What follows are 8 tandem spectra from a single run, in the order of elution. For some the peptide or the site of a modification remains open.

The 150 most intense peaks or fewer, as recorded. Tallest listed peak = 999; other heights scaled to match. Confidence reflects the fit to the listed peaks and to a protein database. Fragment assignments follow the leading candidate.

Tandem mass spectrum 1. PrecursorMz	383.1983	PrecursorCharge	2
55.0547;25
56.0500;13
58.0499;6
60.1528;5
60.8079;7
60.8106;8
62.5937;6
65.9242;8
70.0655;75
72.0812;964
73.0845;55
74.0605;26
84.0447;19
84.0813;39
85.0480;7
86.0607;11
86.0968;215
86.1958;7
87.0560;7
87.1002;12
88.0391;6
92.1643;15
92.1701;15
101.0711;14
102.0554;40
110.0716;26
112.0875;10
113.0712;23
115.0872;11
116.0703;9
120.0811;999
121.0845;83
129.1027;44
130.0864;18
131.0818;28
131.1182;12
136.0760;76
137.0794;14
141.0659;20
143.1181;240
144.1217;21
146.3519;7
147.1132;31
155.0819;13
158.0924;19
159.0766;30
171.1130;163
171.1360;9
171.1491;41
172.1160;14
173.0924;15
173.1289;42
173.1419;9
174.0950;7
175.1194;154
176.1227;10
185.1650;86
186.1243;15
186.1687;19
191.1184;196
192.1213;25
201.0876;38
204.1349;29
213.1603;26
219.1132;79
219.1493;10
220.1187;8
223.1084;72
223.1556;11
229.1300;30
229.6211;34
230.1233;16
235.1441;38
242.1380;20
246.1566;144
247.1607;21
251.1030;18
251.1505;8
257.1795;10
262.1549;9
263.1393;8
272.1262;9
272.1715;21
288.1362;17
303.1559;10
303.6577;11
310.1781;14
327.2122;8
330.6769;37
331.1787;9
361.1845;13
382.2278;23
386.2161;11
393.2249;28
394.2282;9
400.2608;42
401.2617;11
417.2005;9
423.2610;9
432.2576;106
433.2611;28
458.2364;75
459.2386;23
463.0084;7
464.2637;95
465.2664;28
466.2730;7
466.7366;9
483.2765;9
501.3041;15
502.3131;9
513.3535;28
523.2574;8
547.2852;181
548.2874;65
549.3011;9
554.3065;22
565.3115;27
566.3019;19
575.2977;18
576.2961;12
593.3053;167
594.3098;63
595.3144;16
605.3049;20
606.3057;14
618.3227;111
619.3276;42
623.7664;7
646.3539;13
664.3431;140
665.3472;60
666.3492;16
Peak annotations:
- y1, 175.1194
- y2, 246.1566
- y3, 393.2249
- y4, 464.2637
- y5, 593.3053
- y6, 664.3431
- b2, 173.0924
- y1-NH3, 158.0924
- y2-NH3, 229.1300
- y5-H2O, 575.2977
- b2-H2O, 155.0819
- a1, 74.0605
- internal-AEA, 272.1262
- E-H2O immonium, 84.0447
- E immonium, 102.0554
- R-NH3 immonium, 112.0875
- F immonium, 120.0811
- F immonium M+1, 121.0845
- y1 M+1, 176.1227
- y2 M+1, 247.1607
- y3 M+1, 394.2282
- y4 M+1, 465.2664
- y4 M+2, 466.2730
- y5-H2O M+1, 576.2961
- y5 M+1, 594.3098
- y5 M+2, 595.3144
- y6 M+1, 665.3472
- y6 M+2, 666.3492
Rank 1: TAEAFAR
How sure: 0.99
Intensity explained: 34%
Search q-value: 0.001
Protein's organism: Mus musculus

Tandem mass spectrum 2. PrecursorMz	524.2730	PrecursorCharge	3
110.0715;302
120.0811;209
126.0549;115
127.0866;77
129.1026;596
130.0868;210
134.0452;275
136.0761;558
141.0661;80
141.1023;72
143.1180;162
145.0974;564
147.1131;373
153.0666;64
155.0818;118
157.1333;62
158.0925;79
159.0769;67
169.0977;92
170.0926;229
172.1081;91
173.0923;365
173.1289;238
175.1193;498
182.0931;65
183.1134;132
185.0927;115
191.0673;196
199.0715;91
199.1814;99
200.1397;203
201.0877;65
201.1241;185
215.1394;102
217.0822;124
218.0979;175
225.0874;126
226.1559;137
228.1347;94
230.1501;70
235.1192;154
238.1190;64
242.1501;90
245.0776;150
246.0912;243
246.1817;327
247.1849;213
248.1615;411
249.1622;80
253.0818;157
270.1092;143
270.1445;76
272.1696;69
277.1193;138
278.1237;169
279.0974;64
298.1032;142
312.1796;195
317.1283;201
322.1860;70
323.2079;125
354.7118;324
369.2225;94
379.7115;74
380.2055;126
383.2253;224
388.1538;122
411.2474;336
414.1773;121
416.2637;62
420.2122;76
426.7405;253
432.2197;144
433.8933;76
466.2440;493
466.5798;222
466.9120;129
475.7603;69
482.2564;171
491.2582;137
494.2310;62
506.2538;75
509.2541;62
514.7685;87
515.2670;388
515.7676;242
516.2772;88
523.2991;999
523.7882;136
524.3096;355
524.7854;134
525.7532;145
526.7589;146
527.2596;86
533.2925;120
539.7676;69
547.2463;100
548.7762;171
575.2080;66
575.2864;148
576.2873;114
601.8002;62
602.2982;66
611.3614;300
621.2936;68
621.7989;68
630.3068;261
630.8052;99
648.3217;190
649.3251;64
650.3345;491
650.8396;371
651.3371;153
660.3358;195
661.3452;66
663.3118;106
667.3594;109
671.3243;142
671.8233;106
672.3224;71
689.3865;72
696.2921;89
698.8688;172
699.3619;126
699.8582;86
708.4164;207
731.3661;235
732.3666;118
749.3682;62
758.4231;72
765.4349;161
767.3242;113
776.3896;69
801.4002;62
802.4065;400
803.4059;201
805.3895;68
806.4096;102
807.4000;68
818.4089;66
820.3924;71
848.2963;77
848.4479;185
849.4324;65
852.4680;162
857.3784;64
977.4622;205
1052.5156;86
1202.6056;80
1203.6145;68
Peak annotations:
- y1, 147.1131
- y2, 248.1615
- y4, 494.2310
- y6, 696.2921
- y7, 767.3242
- y9, 977.4622
- y11, 1202.6056
- y11(2+), 601.8002
- y12(2+), 650.3345
- y12(3+), 433.8933
- y13(2+), 698.8688
- y13(3+), 466.2440
- b2, 173.0923
- b3, 270.1445
- y1-H2O, 129.1026
- y1-NH3, 130.0868
- y2-H2O, 230.1501
- b2-H2O, 155.0818
- a2, 145.0974
- a3, 242.1501
- y2 M+1, 249.1622
- y13(3+) M+1, 466.5798
- y13(3+) M+2, 466.9120
- y11(2+) M+1, 602.2982
- y12(2+) M+1, 650.8396
- y12(2+) M+2, 651.3371
- y11 M+1, 1203.6145
Rank 1: TAPPPKPLASDMDTK as its M+2 isotope
How sure: 0.99
Intensity explained: 24%
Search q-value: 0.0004
Protein's organism: Mus musculus

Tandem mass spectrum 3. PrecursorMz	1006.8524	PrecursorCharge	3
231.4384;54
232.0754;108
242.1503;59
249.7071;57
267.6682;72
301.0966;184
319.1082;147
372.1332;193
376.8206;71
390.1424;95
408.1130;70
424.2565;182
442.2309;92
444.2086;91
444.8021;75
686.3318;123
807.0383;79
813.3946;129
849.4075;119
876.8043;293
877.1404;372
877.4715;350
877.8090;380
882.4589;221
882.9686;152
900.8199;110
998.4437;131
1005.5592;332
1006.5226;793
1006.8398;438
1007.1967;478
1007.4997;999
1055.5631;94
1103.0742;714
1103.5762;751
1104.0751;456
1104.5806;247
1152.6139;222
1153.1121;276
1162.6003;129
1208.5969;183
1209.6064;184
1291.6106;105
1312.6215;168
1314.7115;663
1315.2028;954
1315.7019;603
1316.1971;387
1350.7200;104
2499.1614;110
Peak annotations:
- y16(2+), 882.4589
- y20(2+), 1103.0742
- y21(2+), 1152.6139
- y25(2+), 1314.7115
- b2, 232.0754
- b3, 319.1082
- b4, 390.1424
- b9, 813.3946
- b3-H2O, 301.0966
- b4-H2O, 372.1332
- p(3+), 1006.5226
- internal-KPPT, 424.2565
- internal-PSEK, 442.2309
- y20(2+) M+1, 1103.5762
- y20(2+) M+2, 1104.0751
- y20(2+) M+3, 1104.5806
- y21(2+) M+1, 1153.1121
- y25(2+) M+1, 1315.2028
- y25(2+) M+2, 1315.7019
- y25(2+) M+3, 1316.1971
Rank 1: AC[Carbamidomethyl]SAPGGLVPSEKPPTMSQAQPSIPRPTR as its M+1 isotope
How sure: 0.60
Not ruled out: other, probability 0.40

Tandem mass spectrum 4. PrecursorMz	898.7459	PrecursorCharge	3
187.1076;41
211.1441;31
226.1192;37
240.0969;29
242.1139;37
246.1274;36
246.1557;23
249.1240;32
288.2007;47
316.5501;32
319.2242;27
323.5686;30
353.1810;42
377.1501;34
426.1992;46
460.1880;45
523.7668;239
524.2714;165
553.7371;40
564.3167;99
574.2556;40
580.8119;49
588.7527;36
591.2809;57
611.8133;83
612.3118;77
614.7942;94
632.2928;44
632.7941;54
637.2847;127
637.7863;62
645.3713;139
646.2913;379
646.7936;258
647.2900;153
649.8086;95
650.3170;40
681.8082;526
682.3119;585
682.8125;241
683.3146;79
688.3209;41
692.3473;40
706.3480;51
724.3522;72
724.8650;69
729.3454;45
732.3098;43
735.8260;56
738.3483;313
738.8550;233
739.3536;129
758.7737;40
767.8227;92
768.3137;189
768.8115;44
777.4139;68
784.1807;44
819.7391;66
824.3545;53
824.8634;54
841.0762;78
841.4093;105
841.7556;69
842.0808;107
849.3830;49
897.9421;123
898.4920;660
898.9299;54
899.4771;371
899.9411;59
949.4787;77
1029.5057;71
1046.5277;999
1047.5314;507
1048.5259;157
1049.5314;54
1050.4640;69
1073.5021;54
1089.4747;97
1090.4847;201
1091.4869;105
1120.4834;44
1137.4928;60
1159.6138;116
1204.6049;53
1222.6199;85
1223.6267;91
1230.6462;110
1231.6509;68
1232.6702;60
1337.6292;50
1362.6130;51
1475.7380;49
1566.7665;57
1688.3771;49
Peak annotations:
- y12(2+), 682.3119
- b10, 1089.4747
- b11(2+), 588.7527
- b12(2+), 637.2847
- b12(2+) M+1, 637.7863
- y12(2+) M+1, 682.8125
- y12(2+) M+2, 683.3146
- b10 M+1, 1090.4847
- b10 M+2, 1091.4869
Rank 1: TQTQGDPHSHSPGNELC[Carbamidomethyl]PSTEQASK as its M+1 isotope
How sure: 0.20
Not ruled out: LSEGQEEENLENEM[Oxidation]KKAQEDAEK, probability 0.05; other, probability 0.75
More than one peptide fits the precursor and some of the fragments.

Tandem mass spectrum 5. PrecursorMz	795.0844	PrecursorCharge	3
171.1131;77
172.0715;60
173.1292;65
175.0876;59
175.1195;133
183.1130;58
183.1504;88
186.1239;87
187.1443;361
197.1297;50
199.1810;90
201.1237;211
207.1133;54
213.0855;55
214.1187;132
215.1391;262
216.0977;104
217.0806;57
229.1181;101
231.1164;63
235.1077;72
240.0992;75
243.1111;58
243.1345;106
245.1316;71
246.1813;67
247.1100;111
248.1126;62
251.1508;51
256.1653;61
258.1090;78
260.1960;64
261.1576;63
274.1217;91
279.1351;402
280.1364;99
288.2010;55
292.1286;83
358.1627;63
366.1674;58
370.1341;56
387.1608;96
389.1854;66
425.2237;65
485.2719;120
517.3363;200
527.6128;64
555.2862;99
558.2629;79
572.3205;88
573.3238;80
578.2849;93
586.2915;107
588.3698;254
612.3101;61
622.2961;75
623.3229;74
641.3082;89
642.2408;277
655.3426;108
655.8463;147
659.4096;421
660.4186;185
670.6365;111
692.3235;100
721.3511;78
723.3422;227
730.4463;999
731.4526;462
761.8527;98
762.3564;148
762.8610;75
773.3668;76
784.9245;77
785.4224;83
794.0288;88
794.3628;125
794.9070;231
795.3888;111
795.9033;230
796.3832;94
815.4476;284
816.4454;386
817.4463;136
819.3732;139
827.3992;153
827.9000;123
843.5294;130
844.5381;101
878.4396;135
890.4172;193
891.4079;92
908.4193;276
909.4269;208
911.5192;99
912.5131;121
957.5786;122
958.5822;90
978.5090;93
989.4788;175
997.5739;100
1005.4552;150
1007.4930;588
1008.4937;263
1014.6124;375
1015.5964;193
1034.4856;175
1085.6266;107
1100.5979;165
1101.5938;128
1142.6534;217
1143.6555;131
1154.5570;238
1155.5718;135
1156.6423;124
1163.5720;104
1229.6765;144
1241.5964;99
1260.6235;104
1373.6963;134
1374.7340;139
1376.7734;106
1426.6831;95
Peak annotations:
- y2, 246.1813
- y5, 517.3363
- y6, 588.3698
- y7, 659.4096
- y8, 730.4463
- y9, 843.5294
- y10, 957.5786
- y11, 1014.6124
- y12, 1085.6266
- y13, 1142.6534
- y14, 1229.6765
- y15, 1376.7734
- b2, 258.1090
- b6, 723.3422
- b9, 908.4193
- b10, 1007.4930
- b11, 1154.5570
- b12, 1241.5964
- b15, 1426.6831
- b17(2+), 827.3992
- y11-NH3, 997.5739
- b2-H2O, 240.0992
- b7-H2O, 762.3564
- b8-H2O, 819.3732
- b9-H2O, 890.4172
- b9-NH3, 891.4079
- b10-H2O, 989.4788
- b13-NH3(2+), 641.3082
- b16-H2O(2+), 761.8527
- internal-LG, 171.1131
- internal-GN, 172.0715
- internal-FS-CO, 207.1133
- internal-AAA, 214.1187
- internal-SGA, 216.0977
- internal-FS, 235.1077
- internal-AGN, 243.1111
- internal-IAA, 256.1653
- internal-FSG, 292.1286
- y7 M+1, 660.4186
- y8 M+1, 731.4526
- b17(2+) M+1, 827.9000
- y9 M+1, 844.5381
- b9 M+1, 909.4269
- y10 M+1, 958.5822
- b10 M+1, 1008.4937
- y13 M+1, 1143.6555
Rank 1: EQASH[Carbamidomethyl]LGGAVFSGAGNIAAATGLVK
How sure: 0.70
Not ruled out: other, probability 0.30

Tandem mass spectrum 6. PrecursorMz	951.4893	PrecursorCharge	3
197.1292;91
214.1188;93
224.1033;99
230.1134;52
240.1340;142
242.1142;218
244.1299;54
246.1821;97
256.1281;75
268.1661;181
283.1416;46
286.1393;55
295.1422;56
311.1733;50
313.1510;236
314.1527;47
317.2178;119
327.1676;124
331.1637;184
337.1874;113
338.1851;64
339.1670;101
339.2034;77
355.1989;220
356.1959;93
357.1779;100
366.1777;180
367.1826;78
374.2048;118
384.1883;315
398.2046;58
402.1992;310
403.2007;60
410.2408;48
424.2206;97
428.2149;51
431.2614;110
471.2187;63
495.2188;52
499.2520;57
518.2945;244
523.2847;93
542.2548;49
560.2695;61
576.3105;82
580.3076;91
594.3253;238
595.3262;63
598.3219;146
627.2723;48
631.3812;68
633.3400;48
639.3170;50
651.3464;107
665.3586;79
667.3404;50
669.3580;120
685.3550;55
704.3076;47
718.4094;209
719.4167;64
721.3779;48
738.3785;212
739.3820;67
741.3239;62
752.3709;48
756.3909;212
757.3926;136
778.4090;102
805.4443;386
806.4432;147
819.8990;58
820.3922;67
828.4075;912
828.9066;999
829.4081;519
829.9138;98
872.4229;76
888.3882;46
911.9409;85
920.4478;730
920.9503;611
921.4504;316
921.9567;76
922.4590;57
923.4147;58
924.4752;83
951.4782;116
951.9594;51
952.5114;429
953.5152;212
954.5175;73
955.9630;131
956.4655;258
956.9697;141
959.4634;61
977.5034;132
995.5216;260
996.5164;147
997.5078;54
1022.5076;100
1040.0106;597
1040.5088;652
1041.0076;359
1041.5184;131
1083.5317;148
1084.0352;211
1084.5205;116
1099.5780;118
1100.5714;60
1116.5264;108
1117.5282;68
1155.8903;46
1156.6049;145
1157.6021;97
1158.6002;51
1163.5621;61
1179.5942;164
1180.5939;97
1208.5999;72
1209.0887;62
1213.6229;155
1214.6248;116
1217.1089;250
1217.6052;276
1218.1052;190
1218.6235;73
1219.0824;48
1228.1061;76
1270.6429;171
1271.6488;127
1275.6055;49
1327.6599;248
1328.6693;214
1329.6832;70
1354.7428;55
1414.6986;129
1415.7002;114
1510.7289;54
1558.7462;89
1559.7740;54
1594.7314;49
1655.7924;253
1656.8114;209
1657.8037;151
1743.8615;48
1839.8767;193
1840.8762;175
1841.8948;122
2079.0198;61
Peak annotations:
- y27(2+), 1213.6229
- b3, 256.1281
- b4, 313.1510
- b6, 523.2847
- b7, 580.3076
- b8, 667.3404
- b17(2+), 752.3709
- b28(2+), 1218.6235
- y2-H2O, 244.1299
- y4-H2O, 398.2046
- b4-H2O, 295.1422
- b4 M+1, 314.1527
Rank 1: GTPGIPGSPGSRGDPGIGVAGPPGPSGRPGDK as its M+1 isotope
How sure: 0.75
Not ruled out: other, probability 0.25

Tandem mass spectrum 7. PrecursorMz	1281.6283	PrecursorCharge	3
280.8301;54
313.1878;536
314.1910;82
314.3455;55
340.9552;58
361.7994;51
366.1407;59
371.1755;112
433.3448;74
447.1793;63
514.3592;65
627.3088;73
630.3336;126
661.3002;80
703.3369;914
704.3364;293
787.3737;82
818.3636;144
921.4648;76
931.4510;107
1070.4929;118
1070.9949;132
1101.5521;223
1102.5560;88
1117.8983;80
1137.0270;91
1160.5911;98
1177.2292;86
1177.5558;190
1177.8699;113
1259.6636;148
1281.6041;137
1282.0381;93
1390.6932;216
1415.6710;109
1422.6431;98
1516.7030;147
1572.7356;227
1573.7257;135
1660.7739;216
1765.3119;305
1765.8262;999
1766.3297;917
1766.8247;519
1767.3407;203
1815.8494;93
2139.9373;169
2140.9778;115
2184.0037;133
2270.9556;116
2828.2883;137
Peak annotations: none made
Rank 1: none found

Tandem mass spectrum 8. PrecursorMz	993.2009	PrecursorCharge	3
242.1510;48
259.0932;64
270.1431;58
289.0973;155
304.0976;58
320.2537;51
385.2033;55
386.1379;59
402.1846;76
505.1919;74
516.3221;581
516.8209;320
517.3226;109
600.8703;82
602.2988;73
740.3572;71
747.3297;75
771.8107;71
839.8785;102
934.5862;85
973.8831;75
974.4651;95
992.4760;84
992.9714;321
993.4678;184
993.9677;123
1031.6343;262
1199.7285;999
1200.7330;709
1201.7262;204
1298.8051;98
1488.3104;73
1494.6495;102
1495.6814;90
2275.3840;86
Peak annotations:
- y8, 934.5862
- y9, 1031.6343
- y9(2+), 516.3221
- y11, 1199.7285
- y12, 1298.8051
- b4, 505.1919
- internal-QL, 242.1510
- internal-C[Carbamidomethyl]Q, 289.0973
- internal-LC[Carbamidomethyl]Q, 402.1846
- y9(2+) M+1, 516.8209
- y9(2+) M+2, 517.3226
- y11 M+1, 1200.7330
- y11 M+2, 1201.7262
Rank 1: LAC[Carbamidomethyl]C[Carbamidomethyl]SLDGSISLC[Carbamidomethyl]QLVPAPPTVLHVLR as its M+1 isotope
How sure: 0.60
Not ruled out: other, probability 0.40

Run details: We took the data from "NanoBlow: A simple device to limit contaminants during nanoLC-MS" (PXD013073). Source organism: Mus musculus. The study tests a simple gas-curtain device (NanoBlow) that keeps contaminant ions out of the mass spectrometer inlet during nanoLC-MS. A mouse brain tryptic digest was injected repeatedly at two peptide loads to follow contaminant build-up and peptide identifications over many injections. Recorded for this sample: material: brain tryptic digest; dose: 100 ng peptide injected. The proteins underwent trypsin digestion. Instrument: Q Exactive, HCD.